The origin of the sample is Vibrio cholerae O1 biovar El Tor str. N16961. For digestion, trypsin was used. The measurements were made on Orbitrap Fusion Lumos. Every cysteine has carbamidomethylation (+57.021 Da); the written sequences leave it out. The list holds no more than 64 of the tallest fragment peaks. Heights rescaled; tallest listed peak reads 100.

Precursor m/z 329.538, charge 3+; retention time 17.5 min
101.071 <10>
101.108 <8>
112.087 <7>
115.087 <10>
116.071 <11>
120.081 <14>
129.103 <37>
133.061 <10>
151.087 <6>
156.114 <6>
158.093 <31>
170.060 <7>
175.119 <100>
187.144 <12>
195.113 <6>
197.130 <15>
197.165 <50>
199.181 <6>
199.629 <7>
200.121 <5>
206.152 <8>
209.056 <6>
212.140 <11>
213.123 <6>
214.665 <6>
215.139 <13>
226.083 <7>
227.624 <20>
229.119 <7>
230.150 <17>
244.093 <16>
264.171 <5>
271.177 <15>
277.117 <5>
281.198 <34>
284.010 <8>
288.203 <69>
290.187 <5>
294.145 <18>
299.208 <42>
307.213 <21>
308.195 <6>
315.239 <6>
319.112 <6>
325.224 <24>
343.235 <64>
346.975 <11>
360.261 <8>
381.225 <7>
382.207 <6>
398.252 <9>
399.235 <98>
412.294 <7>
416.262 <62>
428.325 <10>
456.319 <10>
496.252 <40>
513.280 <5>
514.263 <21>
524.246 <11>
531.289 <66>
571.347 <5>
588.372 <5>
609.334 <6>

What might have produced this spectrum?
  KTLIDQLR, 0.99

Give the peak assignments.
101.071,Q immonium
101.108,a1
112.087,R-17 immonium
158.093,y1-17
175.119,y1
187.144,TL-28 internal
197.130,TL-18 internal
200.121,y3-17^2+
212.140,b2-18
213.123,b2-17
215.139,TL internal
229.119,ID internal
230.150,b2
244.093,DQ internal
271.177,y2-17
288.203,y2
315.239,a3
325.224,b3-18
343.235,b3
398.252,y3-18
399.235,y3-17
416.262,y3
428.325,a4
456.319,b4
513.280,y4-18
514.263,y4-17
531.289,y4
571.347,b5

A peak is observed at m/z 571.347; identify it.
m/z 571.347 is assigned as b5, that is, the first 5 residues (KTLID), charge 1+.